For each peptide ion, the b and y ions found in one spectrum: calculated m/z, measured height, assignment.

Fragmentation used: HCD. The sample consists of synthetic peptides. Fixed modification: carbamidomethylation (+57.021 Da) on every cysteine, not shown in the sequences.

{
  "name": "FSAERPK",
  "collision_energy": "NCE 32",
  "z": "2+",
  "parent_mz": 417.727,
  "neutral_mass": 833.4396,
  "ions": [[147.113,10,"y1"],[235.108,10,"b2"],[244.166,9,"y2"],[300.677,3,"y5^2"],[344.193,5,"y6^2"],[400.267,10,"y3"],[529.309,16,"y4"],[591.289,3,"b5"],[600.346,76,"y5"],[687.378,100,"y6"]]
}

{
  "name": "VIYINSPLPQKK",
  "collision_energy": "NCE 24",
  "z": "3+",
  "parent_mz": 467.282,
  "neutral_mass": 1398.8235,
  "ions": [[147.113,2,"y1"],[213.160,14,"b2"],[275.208,1,"y2"],[355.732,1,"y6^2"],[456.269,7,"y8^2"],[500.319,11,"y4"],[512.811,9,"y9^2"],[594.343,100,"y10^2"],[613.403,1,"y5"],[650.885,17,"y11^2"],[690.382,1,"b6"],[710.456,10,"y6"],[797.488,5,"y7"],[911.531,14,"y8"],[1024.615,2,"y9"]]
}

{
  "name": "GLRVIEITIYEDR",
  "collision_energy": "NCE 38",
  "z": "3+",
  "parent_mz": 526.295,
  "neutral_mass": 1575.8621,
  "ions": [[171.113,4,"b2"],[175.119,42,"y1"],[290.146,22,"y2"],[291.630,1,"y4^2"],[327.214,9,"b3"],[334.708,1,"b6^2"],[419.188,23,"y3"],[426.282,7,"b4"],[441.774,1,"b8^2"],[498.316,1,"b9^2"],[539.366,13,"b5"],[582.252,100,"y4"],[668.409,89,"b6"],[695.336,40,"y5"],[781.493,17,"b7"],[796.384,28,"y6"],[882.541,14,"b8"],[909.468,1,"y7"],[995.625,2,"b9"]]
}

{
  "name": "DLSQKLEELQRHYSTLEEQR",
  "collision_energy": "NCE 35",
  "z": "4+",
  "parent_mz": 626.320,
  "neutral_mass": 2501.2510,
  "ions": [[175.119,38,"y1"],[229.118,64,"b2"],[303.178,88,"y2"],[316.150,8,"b3"],[337.677,7,"y5^2"],[388.201,2,"y6^2"],[432.220,55,"y3"],[444.209,3,"b4"],[472.240,2,"b8^2"],[482.908,1,"y11^3"],[493.263,5,"b12^3"],[513.249,2,"y8^2"],[520.602,5,"y12^3"],[547.618,6,"b13^3"],[561.263,100,"y4"],[563.617,3,"y13^3"],[572.304,4,"b5"],[576.629,17,"b14^3"],[581.778,2,"y9^2"],[606.631,2,"y14^3"],[610.311,7,"b15^3"],[644.325,5,"y15^3"],[659.829,10,"y10^2"],[670.862,7,"b11^2"],[674.347,39,"y5"],[685.388,6,"b6"],[687.024,24,"y16^3"],[691.020,1,"b17^3"],[723.858,18,"y11^2"],[729.710,4,"y17^3"],[734.034,1,"b18^3"],[739.392,30,"b12^2"],[758.721,53,"y18^3"],[775.394,27,"y6"],[780.400,15,"y12^2"],[796.415,3,"y19^3"],[814.430,4,"b7"],[820.923,4,"b13^2"],[844.921,18,"y13^2"],[862.427,22,"y7"],[864.439,6,"b14^2"],[909.442,29,"y14^2"],[914.963,5,"b15^2"],[943.473,4,"b8"],[965.984,33,"y15^2"],[971.505,2,"b16^2"],[1025.490,4,"y8"],[1030.032,18,"y16^2"]]
}

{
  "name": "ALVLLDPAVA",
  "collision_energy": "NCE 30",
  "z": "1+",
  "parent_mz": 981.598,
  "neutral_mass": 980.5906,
  "ions": [[185.128,36,"b2"],[189.123,8,"y2"],[260.160,2,"y3"],[284.197,100,"b3"],[357.213,56,"y4"],[397.281,58,"b4"],[472.240,6,"y5"],[510.365,14,"b5"],[625.392,10,"b6"],[722.445,2,"b7"],[793.482,7,"b8"],[892.550,3,"b9"]]
}

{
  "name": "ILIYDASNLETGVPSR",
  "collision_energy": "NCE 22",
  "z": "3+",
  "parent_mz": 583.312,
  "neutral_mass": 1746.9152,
  "ions": [[175.119,5,"y1"],[180.106,3,"y3^2"],[227.175,61,"b2"],[308.674,15,"y6^2"],[340.259,19,"b3"],[359.204,100,"y3"],[458.272,19,"y4"],[503.323,6,"b4"],[515.294,56,"y5"],[530.275,5,"y10^2"],[616.341,67,"y6"],[618.350,8,"b5"],[689.387,6,"b6"],[704.839,9,"y13^2"],[745.384,32,"y7"],[761.381,33,"y14^2"],[858.468,6,"y8"],[890.462,22,"b8"],[1003.546,21,"b9"],[1132.589,14,"b10"],[1290.658,6,"b12"]]
}

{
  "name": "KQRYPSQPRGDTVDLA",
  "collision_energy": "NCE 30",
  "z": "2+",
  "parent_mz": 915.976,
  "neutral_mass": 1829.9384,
  "ions": [[413.262,5,"b3"],[571.315,5,"b9^2"],[576.325,3,"b4"],[599.826,1,"b10^2"],[657.339,30,"b11^2"],[757.397,2,"b13^2"],[787.900,3,"y14^2"],[814.911,100,"b14^2"],[851.929,3,"y15^2"],[871.453,7,"b15^2"],[888.469,3,"b7"],[943.484,3,"y9"],[1255.628,4,"y12"],[1418.691,1,"y13"]]
}

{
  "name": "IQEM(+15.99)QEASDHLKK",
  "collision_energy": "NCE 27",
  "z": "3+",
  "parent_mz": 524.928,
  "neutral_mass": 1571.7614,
  "ions": [[147.113,6,"y1"],[242.150,31,"b2"],[263.179,4,"y4^2"],[275.208,4,"y2"],[364.208,3,"y6^2"],[371.193,5,"b3"],[388.292,2,"y3"],[399.727,5,"y7^2"],[464.248,2,"y8^2"],[518.228,2,"b4"],[525.351,7,"y4"],[528.278,4,"y9^2"],[601.795,12,"y10^2"],[640.378,2,"y5"],[646.286,2,"b5"],[666.317,100,"y11^2"],[713.835,4,"b12^2"],[727.410,10,"y6"],[730.346,50,"y12^2"],[775.329,3,"b6"],[798.447,10,"y7"],[927.489,4,"y8"],[1055.548,2,"y9"],[1185.484,3,"b10"]]
}

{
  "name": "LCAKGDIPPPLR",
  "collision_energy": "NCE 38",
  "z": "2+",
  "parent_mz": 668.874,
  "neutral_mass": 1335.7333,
  "ions": [[175.119,28,"y1"],[274.122,25,"b2"],[288.203,13,"y2"],[345.159,7,"b3"],[385.256,8,"y3"],[482.309,19,"y4"],[496.798,6,"y9^2"],[579.361,100,"y5"],[612.332,6,"y11^2"],[645.302,13,"b6"],[692.445,51,"y6"],[758.387,4,"b7"],[807.472,11,"y7"],[864.494,63,"y8"],[992.589,17,"y9"],[1063.626,24,"y10"]]
}

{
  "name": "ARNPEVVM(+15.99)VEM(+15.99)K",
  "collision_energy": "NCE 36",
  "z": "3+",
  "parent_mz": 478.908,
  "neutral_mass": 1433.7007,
  "ions": [[147.113,7,"y1"],[228.146,7,"b2"],[284.646,5,"b5^2"],[294.148,21,"y2"],[334.180,4,"b6^2"],[342.188,58,"b3"],[423.191,7,"y3"],[522.259,15,"y4"],[568.284,100,"b5"],[667.352,49,"b6"],[669.295,15,"y5"],[766.421,11,"b7"],[768.363,6,"y6"]]
}

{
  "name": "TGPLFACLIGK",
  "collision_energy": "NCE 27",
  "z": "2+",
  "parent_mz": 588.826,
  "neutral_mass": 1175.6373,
  "ions": [[147.113,2,"y1"],[159.076,5,"b2"],[204.134,18,"y2"],[256.129,13,"b3"],[317.218,5,"y3"],[369.213,7,"b4"],[430.302,2,"y4"],[509.791,100,"y9^2"],[516.282,6,"b5"],[538.302,9,"y10^2"],[587.319,1,"b6"],[590.333,9,"y5"],[661.370,34,"y6"],[808.439,53,"y7"],[860.433,2,"b8"],[921.523,12,"y8"],[973.518,3,"b9"],[1018.575,6,"y9"],[1075.597,2,"y10"]]
}